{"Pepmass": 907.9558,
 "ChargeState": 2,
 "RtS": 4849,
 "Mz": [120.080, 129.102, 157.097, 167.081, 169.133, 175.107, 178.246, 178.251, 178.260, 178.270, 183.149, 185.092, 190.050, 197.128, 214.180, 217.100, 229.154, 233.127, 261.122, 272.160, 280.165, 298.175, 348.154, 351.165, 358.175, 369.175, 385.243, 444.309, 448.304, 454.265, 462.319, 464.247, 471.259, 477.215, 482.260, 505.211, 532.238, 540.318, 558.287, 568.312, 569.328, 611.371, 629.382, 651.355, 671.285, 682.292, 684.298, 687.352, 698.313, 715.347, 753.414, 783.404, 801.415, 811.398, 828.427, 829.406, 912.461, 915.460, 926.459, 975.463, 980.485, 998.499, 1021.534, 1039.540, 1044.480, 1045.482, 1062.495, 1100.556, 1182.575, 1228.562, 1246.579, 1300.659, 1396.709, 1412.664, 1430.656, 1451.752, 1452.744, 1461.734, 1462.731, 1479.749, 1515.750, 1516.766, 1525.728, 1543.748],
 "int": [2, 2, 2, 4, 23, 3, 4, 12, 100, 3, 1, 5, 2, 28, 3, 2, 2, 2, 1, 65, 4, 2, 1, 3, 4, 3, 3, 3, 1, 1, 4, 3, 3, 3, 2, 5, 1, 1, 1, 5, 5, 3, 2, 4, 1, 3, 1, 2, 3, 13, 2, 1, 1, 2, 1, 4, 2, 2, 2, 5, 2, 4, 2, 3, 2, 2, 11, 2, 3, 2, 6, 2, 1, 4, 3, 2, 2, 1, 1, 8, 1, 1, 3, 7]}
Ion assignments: 175.107 = y(2), 272.160 = y(3), 385.243 = y(4), 569.328 = y(6), 753.414 = y(8), 1100.556 = y(11), 505.211 = b(4), 715.347 = b(6), 975.463 = b(8), 1062.495 = b(9), 1246.579 = b(11), 1430.656 = b(13), 1543.748 = b(14), 157.097 = y(2)-H2O, 454.265 = y(5)-H2O, 998.499 = b(9)-CH4SO, 1044.480 = b(9)-H2O, 1182.575 = b(11)-CH4SO, 1228.562 = b(11)-H2O, 1412.664 = b(13)-H2O, 1479.749 = b(14)-CH4SO, 1525.728 = b(14)-H2O, 217.100 = a(2), 477.215 = a(4), 687.352 = a(6), 1515.750 = a(14), 280.165 = internal PSL-H2O, 298.175 = internal PSL, 348.154 = internal PYS, 358.175 = internal PPY, 369.175 = internal SPSP, 471.259 = internal PYPL, 482.260 = internal PSPSL, 532.238 = internal PYSPS, 568.312 = internal PPYPL, 1045.482 = b(9)-H2O iso1, 1516.766 = a(14) iso1
Best hit: M(+15.99)PPYPLPYSPSPSLPVG (confidence 99%)
Modified residues: oxidation on M1
Molecular formula: C86H127N17O24S
Monoisotopic mass: 1813.8961 Da
Intensity explained: 43%
Bonds covered: 8 of 16
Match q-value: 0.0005
Protein: Vacuolar protein sorting-associated protein 37C (VPS37C, A5D8V6)
Location: 200-216
Protein's organism: Homo sapiens
Order not shown by the fragments: M1-Y4, P5-L6, P7-Y8, P10-S11, P12-S13, V16-G17

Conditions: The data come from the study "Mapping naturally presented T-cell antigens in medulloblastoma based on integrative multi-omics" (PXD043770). The biological material was derived from Homo sapiens. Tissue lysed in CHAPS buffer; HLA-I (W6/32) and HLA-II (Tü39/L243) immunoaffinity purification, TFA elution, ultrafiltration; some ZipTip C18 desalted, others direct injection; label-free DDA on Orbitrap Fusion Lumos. Sample conditions: material: brain tumor tissue; clinical group: medulloblastoma; extract: HLA class II immunoprecipitation (Tü39 and L243). Protease treatment was omitted before the peptides were measured. Which instrument and fragmentation? Orbitrap Fusion Lumos and HCD.